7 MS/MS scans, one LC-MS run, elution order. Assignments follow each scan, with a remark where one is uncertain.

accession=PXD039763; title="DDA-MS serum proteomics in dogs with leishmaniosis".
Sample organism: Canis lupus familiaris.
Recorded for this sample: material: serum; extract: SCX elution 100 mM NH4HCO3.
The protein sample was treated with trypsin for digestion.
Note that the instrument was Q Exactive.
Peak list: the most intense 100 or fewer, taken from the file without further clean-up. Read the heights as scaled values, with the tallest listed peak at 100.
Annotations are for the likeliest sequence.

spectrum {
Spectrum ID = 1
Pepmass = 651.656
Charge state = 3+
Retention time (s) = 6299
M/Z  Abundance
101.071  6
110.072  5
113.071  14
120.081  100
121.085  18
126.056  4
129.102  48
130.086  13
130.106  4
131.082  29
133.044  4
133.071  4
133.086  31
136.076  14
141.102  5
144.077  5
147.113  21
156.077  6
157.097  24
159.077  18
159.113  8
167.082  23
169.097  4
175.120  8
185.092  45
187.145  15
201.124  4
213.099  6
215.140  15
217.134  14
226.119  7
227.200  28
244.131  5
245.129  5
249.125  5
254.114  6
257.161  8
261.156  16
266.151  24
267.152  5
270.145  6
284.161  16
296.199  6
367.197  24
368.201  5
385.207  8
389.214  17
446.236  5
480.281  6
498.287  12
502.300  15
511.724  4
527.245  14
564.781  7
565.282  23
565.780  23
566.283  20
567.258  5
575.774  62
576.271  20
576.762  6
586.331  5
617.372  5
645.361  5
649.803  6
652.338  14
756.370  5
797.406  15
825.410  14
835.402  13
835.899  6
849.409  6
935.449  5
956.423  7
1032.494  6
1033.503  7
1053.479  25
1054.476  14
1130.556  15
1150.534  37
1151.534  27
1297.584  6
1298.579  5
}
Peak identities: imm F 120.08 | imm F M+1 121.09 | y1-H2O 129.10 | y1-NH3 130.09 | y1-H2O M+1 130.11 | y2^2 131.08 | y1 147.11 | internal SP-CO 157.10 | b2 159.08 | internal SP-H2O 167.08 | internal SP 185.09 | internal TL-CO 187.15 | internal VT 201.12 | internal TL 215.14 | internal FP-CO 217.13 | y2-NH3 244.13 | internal FP 245.13 | y2 261.16 | internal PSV-H2O 266.15 | internal PSV-H2O M+1 267.15 | internal PSV 284.16 | internal PSVT 385.21 | y4 389.21 | y5 502.30 | y10^2 527.25 | y11-NH3^2 567.26 | y11^2 575.77 | y11^2 M+1 576.27 | internal PSVTLF 645.36 | y14^2 756.37 | y15-NH3^2 797.41 | y16^2 849.41 | y9 956.42 | y10 1053.48 | y10 M+1 1054.48 | y11 1150.53 | y11 M+1 1151.53 | y12 1297.58 | y12 M+1 1298.58
Assignment: ASPSVTLFPPSSEELGANK + a sodium ion in place of a proton (+21.982 Da) (site open)
Certainty: fairly high, 90%
Lower-ranked matches: none close

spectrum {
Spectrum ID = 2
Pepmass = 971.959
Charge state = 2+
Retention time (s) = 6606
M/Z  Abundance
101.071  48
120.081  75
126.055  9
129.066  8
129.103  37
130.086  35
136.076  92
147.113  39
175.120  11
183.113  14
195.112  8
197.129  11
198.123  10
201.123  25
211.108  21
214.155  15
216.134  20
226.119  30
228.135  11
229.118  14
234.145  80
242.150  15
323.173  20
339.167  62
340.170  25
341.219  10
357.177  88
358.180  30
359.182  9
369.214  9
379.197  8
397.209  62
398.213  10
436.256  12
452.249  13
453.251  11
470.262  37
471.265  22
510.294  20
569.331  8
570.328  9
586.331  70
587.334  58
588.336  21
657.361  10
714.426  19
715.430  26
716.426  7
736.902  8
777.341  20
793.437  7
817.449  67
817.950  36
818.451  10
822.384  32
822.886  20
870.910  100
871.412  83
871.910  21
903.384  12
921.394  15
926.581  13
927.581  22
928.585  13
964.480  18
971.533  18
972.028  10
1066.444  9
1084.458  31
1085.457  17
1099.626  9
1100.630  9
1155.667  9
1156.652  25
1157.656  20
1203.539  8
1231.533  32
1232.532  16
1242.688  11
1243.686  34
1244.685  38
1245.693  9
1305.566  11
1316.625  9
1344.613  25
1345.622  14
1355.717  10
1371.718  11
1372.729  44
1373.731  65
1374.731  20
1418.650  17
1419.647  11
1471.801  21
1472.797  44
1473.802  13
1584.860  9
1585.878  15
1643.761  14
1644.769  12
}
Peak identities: imm Q 101.07 | imm F 120.08 | y1-H2O 129.10 | y1-NH3 130.09 | imm Y 136.08 | y1 147.11 | y2-H2O 216.13 | y2 234.15 | internal PPQ 323.17 | internal QLD(-h2o) 339.17 | internal QLD(-h2o) M+1 340.17 | a4 369.21 | b4-H2O 379.20 | b4 397.21 | b4 M+1 398.21 | internal PPQL 436.26 | y4 510.29 | y5 657.36 | y14^2 822.38 | y14^2 M+1 822.89 | y15^2 870.91 | y15^2 M+1 871.41 | y15^2 M+2 871.91 | y8 964.48 | y11 1305.57 | y12 1418.65 | y12 M+1 1419.65 | y14 1643.76 | y14 M+1 1644.77
Assignment: TTPPQLD(-h2o)EDGSYFLYSK
Certainty: low, 45%
Lower-ranked matches: TTPPQLDED(-h2o)GSYFLYSK (low, 40%); TTPPQLDE(-h2o)DGSYFLYSK (very low, 5%)

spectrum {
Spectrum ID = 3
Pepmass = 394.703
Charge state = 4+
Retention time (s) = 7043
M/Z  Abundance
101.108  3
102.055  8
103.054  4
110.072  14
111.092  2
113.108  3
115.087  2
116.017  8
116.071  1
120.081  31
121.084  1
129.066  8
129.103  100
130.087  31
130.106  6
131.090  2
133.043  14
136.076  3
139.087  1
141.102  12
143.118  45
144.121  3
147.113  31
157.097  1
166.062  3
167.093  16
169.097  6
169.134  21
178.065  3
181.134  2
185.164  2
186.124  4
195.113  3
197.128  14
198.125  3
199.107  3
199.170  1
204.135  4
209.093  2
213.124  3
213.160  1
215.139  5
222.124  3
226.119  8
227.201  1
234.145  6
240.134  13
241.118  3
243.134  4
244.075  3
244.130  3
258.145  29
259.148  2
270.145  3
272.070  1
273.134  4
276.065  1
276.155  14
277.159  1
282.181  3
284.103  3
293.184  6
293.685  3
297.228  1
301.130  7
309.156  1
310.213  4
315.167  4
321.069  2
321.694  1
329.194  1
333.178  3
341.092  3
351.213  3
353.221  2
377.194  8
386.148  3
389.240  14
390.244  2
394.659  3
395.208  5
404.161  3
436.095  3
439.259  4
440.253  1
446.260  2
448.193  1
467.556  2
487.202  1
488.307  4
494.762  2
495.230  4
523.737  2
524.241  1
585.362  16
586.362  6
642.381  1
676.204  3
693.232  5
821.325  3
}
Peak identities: imm K 101.11 | imm E 102.06 | y1-H2O 129.10 | y1-NH3 130.09 | y1-H2O M+1 130.11 | y1-NH3 M+1 131.09 | imm C(cam) 133.04 | b2-H2O^2 141.10 | a1 143.12 | a1 M+1 144.12 | y1 147.11 | y2-H2O 258.15 | y2-H2O M+1 259.15 | y2 276.16 | y2 M+1 277.16 | b2-NH3 282.18 | y5^2 293.18 | y5^2 M+1 293.69 | internal PVL 310.21 | y3 389.24 | y3 M+1 390.24 | internal C(cam)DK 404.16 | internal C(cam)C(cam)D 436.10 | internal PVLE 439.26 | internal DKPV 440.25 | y4 488.31 | y8^2 494.76 | y5 585.36 | y5 M+1 586.36
Assignment: (cam)-LKEC(cam)C(cam)DKPVLEK
Certainty: very low, 35%
Lower-ranked matches: none close

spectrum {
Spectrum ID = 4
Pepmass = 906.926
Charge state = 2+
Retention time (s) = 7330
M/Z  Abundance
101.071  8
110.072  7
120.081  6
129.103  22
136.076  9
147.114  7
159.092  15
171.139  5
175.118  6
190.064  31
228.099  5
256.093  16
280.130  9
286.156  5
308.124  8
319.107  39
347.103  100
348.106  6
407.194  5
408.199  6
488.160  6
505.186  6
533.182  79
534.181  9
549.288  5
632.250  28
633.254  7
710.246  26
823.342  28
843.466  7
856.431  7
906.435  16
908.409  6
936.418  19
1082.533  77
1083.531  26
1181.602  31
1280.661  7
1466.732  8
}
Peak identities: imm H 110.07 | y1-H2O 129.10 | y1 147.11 | imm W 159.09 | a1 190.06 | internal WV 286.16 | a2 319.11 | b2 347.10 | b2 M+1 348.11 | a3 505.19 | b3 533.18 | b3 M+1 534.18 | b4 632.25 | b4 M+1 633.25 | y7 856.43 | y9 1082.53 | y9 M+1 1083.53 | y10 1181.60 | y11 1280.66 | y12 1466.73
Assignment: (cam)-C(cam)EWVVPEGC(cam)EHILK
Certainty: very low, 25%
Lower-ranked matches: C(cam)E(cam)WVVPEGC(cam)EHILK (very low, 15%)

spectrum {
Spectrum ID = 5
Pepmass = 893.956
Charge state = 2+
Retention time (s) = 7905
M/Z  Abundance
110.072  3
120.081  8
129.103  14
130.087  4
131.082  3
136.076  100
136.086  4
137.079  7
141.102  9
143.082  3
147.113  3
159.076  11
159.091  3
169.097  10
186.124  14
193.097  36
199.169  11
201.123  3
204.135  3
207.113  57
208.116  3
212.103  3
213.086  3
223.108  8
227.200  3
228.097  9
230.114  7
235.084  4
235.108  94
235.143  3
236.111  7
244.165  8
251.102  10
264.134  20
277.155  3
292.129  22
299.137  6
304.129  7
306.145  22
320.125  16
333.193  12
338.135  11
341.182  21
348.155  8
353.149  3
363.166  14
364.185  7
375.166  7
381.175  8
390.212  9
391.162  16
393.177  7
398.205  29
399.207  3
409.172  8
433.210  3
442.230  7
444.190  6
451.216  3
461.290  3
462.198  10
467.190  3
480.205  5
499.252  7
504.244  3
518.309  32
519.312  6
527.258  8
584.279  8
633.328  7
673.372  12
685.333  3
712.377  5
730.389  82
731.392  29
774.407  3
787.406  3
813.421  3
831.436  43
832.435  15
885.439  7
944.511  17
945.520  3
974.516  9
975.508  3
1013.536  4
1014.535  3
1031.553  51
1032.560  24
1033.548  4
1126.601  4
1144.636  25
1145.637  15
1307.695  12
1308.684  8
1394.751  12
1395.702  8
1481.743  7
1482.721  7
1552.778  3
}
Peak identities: y1-H2O 129.10 | y1-NH3 130.09 | internal AS-CO 131.08 | imm Y 136.08 | imm Y M+1 137.08 | internal AA 143.08 | y1 147.11 | internal AS 159.08 | imm W 159.09 | internal LS 201.12 | a2 207.11 | a2 M+1 208.12 | internal AAS-H2O 212.10 | internal PD 213.09 | internal SY-CO 223.11 | internal AAS 230.11 | b2 235.11 | b2 M+1 236.11 | internal SY 251.10 | internal YL 277.16 | b3 306.15 | internal SSY-H2O 320.13 | y2 333.19 | internal SSY 338.14 | internal SYL 364.19 | b4-H2O 375.17 | b4 393.18 | internal PDK(cam) 398.21 | internal PDK(cam) M+1 399.21 | internal ASSY 409.17 | internal SSYL 451.22 | b5-H2O 462.20 | b5 480.21 | internal TPDK(cam) 499.25 | y3 518.31 | y3 M+1 519.31 | internal PDK(cam)W 584.28 | y5-H2O 712.38 | y5 730.39 | y5 M+1 731.39 | y6-H2O 813.42 | y6 831.44 | y6 M+1 832.44 | prec-NH3^2 885.44 | y7 944.51 | y7 M+1 945.52 | y8-H2O 1013.54 | y8-H2O M+1 1014.54 | y8 1031.55 | y8 M+1 1032.56 | y9 1144.64 | y9 M+1 1145.64 | y10 1307.70
Assignment: YAASSYLSLTPDK(cam)WK
Certainty: low, 60%
Lower-ranked matches: YAASSYLSLTPD(cam)KWK (very low, 10%)

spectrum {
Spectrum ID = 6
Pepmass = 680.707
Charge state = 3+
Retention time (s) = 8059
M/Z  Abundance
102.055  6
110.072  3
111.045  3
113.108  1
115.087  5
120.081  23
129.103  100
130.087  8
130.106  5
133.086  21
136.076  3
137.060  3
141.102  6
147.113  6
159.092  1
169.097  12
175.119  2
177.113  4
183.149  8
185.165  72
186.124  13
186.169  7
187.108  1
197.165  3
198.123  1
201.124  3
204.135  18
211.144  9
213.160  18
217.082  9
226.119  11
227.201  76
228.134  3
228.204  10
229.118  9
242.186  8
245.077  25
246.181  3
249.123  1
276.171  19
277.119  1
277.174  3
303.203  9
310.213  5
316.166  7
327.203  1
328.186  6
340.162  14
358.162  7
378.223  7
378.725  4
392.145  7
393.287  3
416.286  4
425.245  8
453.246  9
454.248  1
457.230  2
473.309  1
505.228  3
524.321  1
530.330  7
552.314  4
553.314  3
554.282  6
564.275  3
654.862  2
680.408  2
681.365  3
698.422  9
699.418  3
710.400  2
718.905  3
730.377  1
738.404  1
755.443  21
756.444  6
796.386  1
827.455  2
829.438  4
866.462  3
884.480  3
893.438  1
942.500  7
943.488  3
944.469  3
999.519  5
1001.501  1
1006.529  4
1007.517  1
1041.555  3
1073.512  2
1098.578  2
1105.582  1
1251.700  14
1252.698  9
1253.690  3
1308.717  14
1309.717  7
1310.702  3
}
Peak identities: nothing assigned
Assignment: none found

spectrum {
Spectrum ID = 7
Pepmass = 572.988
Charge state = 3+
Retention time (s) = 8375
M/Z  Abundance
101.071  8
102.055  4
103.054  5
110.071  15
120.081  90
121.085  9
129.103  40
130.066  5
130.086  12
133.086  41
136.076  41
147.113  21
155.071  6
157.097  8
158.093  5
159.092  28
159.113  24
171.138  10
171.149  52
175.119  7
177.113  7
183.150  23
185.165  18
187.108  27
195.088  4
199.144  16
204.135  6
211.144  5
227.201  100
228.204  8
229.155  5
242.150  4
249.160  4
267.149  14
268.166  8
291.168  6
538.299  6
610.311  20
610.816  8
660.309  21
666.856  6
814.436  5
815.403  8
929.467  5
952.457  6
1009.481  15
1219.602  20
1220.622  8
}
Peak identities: imm Q 101.07 | imm H 110.07 | y1-H2O 129.10 | y1-NH3 130.09 | y1 147.11 | imm W 159.09 | a2 171.15 | y2-NH3 187.11 | b2 199.14 | y2 204.14 | b3-H2O 268.17 | y3 291.17 | y11^2 610.31 | y11^2 M+1 610.82 | y12^2 666.86 | y7 815.40 | y8 952.46 | y9 1009.48 | y11 1219.60
Assignment: VVSVLPIGHQD(-h2o)WLSGK
Certainty: medium, 80%
Lower-ranked matches: none close